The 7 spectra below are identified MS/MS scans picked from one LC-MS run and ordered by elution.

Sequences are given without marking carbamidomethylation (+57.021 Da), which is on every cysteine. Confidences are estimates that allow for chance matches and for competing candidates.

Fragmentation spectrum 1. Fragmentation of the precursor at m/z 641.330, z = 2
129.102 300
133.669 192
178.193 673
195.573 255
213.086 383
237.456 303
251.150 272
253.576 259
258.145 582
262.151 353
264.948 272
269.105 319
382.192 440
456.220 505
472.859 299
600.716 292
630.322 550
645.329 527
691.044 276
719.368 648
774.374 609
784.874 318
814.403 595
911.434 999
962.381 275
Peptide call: SAVLHEGEGNIR
P(correct): 90%
Backbone bonds with an ion: 4 of 11
Annotated peaks: 645.33 [y6] | 774.37 [y7] | 911.43 [y8] | 456.22 [y8²⁺] | 258.15 [b3]

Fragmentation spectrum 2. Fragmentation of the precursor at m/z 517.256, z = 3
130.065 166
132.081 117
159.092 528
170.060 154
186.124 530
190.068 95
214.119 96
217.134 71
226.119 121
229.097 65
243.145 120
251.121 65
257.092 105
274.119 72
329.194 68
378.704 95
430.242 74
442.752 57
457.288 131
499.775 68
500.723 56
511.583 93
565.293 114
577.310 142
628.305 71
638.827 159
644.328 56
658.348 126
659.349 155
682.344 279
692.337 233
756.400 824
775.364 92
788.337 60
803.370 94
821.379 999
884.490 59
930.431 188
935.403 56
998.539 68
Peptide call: WSFMNKPSDGRPK
P(correct): 99%
Backbone bonds with an ion: 8 of 12
Annotated peaks: 457.29 [y4] | 659.35 [y6] | 756.40 [y7] | 378.70 [y7²⁺] | 884.49 [y8] | 442.75 [y8²⁺] | 998.54 [y9] | 499.78 [y9²⁺] | 565.29 [y10²⁺] | 638.83 [y11²⁺] | 682.34 [y12²⁺] | 274.12 [b2] | 511.58 [precursor-NH3³⁺] | 243.15 [int. NK] | 159.09 [imm W]
Probable co-eluting peptide: NVEDFTGPR, 2+, precursor 517.75. Ions: 214.12 [b2] | 329.19 [y3] | 430.24 [y4] | 577.31 [y5] | 692.34 [y6] | 821.38 [y7]

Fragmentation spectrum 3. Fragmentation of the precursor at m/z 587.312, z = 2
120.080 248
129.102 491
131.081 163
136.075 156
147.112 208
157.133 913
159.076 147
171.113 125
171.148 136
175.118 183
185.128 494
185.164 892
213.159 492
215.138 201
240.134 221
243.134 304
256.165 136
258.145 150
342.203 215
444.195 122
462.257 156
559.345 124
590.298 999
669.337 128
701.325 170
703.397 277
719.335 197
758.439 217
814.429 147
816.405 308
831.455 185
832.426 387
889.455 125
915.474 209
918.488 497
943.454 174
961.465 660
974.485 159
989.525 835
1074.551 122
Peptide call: VLELEPSMQK
P(correct): 99%
Backbone bonds with an ion: 6 of 9
Annotated peaks: 147.11 [y1] | 590.30 [y5] | 719.34 [y6] | 832.43 [y7] | 961.47 [y8] | 1074.55 [y9] | 213.16 [b2] | 342.20 [b3] | 129.10 [y1-H2O] | 258.15 [y2-NH3] | 701.33 [y6-H2O] | 943.45 [y8-H2O] | 185.16 [a2]
Probable co-eluting peptide: ALASQLQDSLK, 2+, precursor 587.33. Ions: 185.13 [b2] | 256.17 [b3] | 462.26 [y4] | 703.40 [y6] | 831.46 [y7] | 918.49 [y8] | 989.53 [y9]

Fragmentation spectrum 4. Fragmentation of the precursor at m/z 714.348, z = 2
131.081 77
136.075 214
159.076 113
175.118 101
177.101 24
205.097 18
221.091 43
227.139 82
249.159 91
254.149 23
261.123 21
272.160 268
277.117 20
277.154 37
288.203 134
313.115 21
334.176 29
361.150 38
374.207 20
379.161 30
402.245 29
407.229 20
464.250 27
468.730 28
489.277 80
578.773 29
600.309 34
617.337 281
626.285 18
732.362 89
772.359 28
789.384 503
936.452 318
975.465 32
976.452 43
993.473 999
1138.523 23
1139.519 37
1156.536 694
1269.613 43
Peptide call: SAIYGFGDQSNLR
P(correct): 99%
Backbone bonds with an ion: 11 of 12
Annotated peaks: 175.12 [y1] | 288.20 [y2] | 402.25 [y3] | 489.28 [y4] | 617.34 [y5] | 732.36 [y6] | 789.38 [y7] | 936.45 [y8] | 468.73 [y8²⁺] | 993.47 [y9] | 1156.54 [y10] | 578.77 [y10²⁺] | 1269.61 [y11] | 159.08 [b2] | 272.16 [b3] | 600.31 [y5-NH3] | 772.36 [y7-NH3] | 975.47 [y9-H2O] | 976.45 [y9-NH3] | 1138.52 [y10-H2O] | 1139.52 [y10-NH3] | 254.15 [b3-H2O] | 131.08 [a2] | 177.10 [int. GF-CO] | 205.10 [int. GF] | 221.09 [int. YG] | 249.16 [int. IY-CO] | 277.15 [int. IY] | 334.18 [int. IYG] | 136.08 [imm Y]

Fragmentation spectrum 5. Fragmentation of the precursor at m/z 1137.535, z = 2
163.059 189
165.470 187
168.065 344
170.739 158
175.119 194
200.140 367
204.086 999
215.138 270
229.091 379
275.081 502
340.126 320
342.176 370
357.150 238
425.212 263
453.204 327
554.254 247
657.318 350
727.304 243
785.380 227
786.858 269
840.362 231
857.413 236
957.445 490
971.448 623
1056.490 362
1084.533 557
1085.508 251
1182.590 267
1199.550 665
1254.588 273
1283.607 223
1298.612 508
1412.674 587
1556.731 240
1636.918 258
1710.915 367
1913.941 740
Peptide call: LEGGKGDQADLDVNCLQNNLT
P(correct): 90%
Backbone bonds with an ion: 8 of 20
Annotated peaks: 657.32 [b7] | 785.38 [b8] | 971.45 [b10] | 1084.53 [b11] | 1199.55 [b12] | 1298.61 [b13] | 1412.67 [b14] | 786.86 [b15²⁺] | 215.14 [a2] | 342.18 [int. NNL] | 357.15 [int. QNN]

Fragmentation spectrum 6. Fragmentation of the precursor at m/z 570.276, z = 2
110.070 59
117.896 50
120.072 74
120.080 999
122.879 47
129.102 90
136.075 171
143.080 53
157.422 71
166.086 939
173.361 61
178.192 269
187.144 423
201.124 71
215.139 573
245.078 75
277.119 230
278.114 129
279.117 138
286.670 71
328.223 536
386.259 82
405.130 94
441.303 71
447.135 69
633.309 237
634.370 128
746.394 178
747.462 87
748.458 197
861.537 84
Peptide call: TLLLSSDDEF
P(correct): 90%
Backbone bonds with an ion: 4 of 9
Annotated peaks: 166.09 [y1] | 215.14 [b2] | 328.22 [b3] | 441.30 [b4] | 277.12 [y2-H2O] | 187.14 [a2] | 201.12 [int. LS] | 245.08 [int. DE] | 447.14 [int. SDDE] | 120.08 [imm F]

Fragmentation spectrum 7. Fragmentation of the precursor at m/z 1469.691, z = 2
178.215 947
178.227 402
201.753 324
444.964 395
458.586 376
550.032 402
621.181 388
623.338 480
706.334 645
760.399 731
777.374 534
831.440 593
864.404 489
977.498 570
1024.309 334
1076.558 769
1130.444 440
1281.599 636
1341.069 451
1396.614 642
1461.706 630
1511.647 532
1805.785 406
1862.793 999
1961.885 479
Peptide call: FISDKDASIVGFFDDSFSEAHSEFLK
P(correct): 90%
Backbone bonds with an ion: 12 of 25
Annotated peaks: 623.34 [y5] | 760.40 [y6] | 831.44 [y7] | 1281.60 [y11] | 1396.61 [y12] | 1511.65 [y13] | 1805.79 [y15] | 1862.79 [y16] | 1961.89 [y17] | 706.33 [b6] | 777.37 [b7] | 864.40 [b8] | 977.50 [b9] | 1076.56 [b10]

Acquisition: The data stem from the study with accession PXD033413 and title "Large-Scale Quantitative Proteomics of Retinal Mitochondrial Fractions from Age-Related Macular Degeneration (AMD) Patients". This one is from Homo sapiens. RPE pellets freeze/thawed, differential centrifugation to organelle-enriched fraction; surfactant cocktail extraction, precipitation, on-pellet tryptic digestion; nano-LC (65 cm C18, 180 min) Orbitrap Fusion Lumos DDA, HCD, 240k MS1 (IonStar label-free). Recorded for this sample: material: retinal pigment epithelium, organelle-enriched fraction; clinical group: early AMD (Minnesota Grading System stage 2). Proteolysis: trypsin. Spectra were acquired on Orbitrap Fusion Lumos.